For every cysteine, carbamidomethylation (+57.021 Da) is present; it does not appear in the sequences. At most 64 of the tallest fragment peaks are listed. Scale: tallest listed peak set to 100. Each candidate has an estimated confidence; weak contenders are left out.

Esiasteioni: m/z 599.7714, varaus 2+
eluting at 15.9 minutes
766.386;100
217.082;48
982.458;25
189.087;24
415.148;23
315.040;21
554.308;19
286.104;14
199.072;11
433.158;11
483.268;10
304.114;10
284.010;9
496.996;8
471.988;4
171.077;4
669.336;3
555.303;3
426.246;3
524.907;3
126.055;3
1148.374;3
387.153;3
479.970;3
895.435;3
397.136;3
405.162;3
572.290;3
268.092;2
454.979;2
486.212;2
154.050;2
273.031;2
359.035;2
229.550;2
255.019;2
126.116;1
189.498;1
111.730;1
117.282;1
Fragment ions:
| m/z | ion |
|---|---|
| 426.246 | y4 |
| 483.268 | y5 +G |
| 554.308 | y6 +A |
| 669.336 | y7 +D |
| 766.386 | y8 +P |
| 895.435 | y9 +E |
| 982.458 | y10 +S |
| 217.082 | b2 +SE |
| 304.114 | b3 +S |
| 433.158 | b4 +E |
| 199.072 | b2-H2O |
| 286.104 | b3-H2O |
| 415.148 | b4-H2O |
| 189.087 | a2 |
| 405.162 | a4 |
Candidates, best first:
  SESEPDAGPGPR | 99%
Molecular formula: C48H75N15O21; Intensity explained: 77%; Source protein: Protein unc-119 homolog A (UNC119, Q13432); Species: Homo sapiens; Observed mass: 1197.528 Da; Residues whose order the peaks leave open: S1-E2, P9-R12

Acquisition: The biological material was derived from Homo sapiens. Fragmentation was carried out by HCD.